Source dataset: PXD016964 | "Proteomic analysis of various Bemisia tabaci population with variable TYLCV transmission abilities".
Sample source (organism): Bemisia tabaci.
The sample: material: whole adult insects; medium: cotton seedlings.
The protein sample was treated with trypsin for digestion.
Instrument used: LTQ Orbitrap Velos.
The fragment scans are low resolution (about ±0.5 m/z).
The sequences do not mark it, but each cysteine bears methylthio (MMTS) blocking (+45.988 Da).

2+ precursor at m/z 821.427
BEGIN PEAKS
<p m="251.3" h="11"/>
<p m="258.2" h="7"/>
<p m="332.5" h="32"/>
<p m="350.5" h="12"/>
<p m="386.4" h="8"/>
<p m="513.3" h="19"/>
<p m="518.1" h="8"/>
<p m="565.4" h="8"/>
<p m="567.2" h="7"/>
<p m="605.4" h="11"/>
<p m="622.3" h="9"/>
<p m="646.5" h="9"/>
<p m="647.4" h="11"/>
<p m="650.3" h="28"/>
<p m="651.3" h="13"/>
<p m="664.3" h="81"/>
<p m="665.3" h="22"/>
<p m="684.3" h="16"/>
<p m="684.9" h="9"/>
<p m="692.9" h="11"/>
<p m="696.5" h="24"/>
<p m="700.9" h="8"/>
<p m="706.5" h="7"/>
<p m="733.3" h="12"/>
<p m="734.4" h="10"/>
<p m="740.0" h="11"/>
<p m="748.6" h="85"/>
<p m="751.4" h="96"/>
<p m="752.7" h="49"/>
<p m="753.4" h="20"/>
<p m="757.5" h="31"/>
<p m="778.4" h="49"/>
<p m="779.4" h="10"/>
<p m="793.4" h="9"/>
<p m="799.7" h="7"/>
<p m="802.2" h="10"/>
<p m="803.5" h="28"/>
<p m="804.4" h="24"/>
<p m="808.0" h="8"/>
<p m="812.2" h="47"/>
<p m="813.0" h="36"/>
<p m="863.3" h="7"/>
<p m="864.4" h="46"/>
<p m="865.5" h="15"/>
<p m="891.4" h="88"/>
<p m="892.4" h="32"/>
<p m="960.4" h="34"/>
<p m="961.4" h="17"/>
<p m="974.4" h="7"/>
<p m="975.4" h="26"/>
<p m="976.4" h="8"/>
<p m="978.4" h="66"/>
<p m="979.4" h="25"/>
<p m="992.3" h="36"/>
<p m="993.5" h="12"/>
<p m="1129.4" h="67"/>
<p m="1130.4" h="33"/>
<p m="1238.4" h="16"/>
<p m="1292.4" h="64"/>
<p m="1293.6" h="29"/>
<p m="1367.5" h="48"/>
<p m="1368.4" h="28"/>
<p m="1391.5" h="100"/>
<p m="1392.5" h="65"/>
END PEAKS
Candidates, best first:
#1 HIVYHQISPYEQK | highly likely
PTMs: none | Molecular formula: C76H112N20O21 | Monoisotopic mass: 1640.8311 Da | Matched intensity: 76% | Bond coverage: 11 of 12 | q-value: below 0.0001 | Source protein: Cytochrome b-c1 complex subunit 8 (BEMITA_LOCUS290, A0A9N9ZW51) | Protein's organism: Bemisia tabaci | Observed mass: 1640.839 Da | Residues the ladder does not order: Q12-K13
Assignments: b2+ at 251.3, y2-NH3+ at 258.2, b4+ at 513.3, y9++ at 565.4, y4+ at 567.2, a5+ at 622.3, b5+ at 650.3, b5+ isotope at 651.3, y5+ at 664.3, y5+ isotope at 665.3, b11++ at 684.3, y11++ at 696.5, y6-H2O+ at 733.3, y6+ at 751.4, y12++ at 752.7, b6+ at 778.4, b6+ isotope at 779.4, precursor-H2O++ at 812.2, a7+ at 863.3, y7+ at 864.4, y7+ isotope at 865.5, b7+ at 891.4, b7+ isotope at 892.4, b8-H2O+ at 960.4, y8-H2O+ at 974.4, y8-NH3+ at 975.4, y8-NH3+ isotope at 976.4, b8+ at 978.4, b8+ isotope at 979.4, y8+ at 992.3, y8+ isotope at 993.5, y9+ at 1129.4, y9+ isotope at 1130.4, b10+ at 1238.4, y10+ at 1292.4, y10+ isotope at 1293.6, b11+ at 1367.5, b11+ isotope at 1368.4, y11+ at 1391.5, y11+ isotope at 1392.5